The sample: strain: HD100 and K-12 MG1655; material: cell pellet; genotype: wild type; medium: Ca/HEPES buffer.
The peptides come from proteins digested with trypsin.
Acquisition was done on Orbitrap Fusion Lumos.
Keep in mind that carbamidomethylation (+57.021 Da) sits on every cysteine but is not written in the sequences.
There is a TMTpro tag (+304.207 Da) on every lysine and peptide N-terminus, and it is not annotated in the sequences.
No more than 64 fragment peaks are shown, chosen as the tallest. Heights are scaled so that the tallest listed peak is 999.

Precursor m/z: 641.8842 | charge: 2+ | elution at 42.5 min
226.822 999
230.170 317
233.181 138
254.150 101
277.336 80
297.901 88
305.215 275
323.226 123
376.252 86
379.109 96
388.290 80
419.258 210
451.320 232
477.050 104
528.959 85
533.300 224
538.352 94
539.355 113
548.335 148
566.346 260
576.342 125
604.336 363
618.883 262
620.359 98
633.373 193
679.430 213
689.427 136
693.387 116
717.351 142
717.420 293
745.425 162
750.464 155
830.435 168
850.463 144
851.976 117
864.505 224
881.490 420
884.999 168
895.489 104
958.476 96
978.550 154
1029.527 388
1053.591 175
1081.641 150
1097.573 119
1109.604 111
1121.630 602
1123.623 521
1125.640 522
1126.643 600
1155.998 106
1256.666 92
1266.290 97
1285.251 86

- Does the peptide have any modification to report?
  No modification to report.

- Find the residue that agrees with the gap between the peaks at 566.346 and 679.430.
  A difference of 113.084 is observed; it matches leucine or isoleucine (L/I), residue mass 113.084.

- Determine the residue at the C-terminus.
  It is lysine (K).

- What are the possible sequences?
  GGAGGIDK
Certainty: very likely, 95%

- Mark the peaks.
  604.336,b5
717.420,b6
305.215,intact tag
566.346,y2
451.320,y1
864.505,y6
679.430,y3
419.258,b2
633.373,precursor-NH3²⁺
548.335,y2-H2O
689.427,a6
576.342,a5

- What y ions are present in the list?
  y1, y2, y3 and y6.

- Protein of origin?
  Uncharacterized protein (AZI86_14505, A0A150WKA7), residues 75 to 82.

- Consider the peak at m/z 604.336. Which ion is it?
  The peak at m/z 604.336 is assigned to b5, which represents the first 5 residues (GGAGG), charge 1+.

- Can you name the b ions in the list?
  b2, b5 and b6.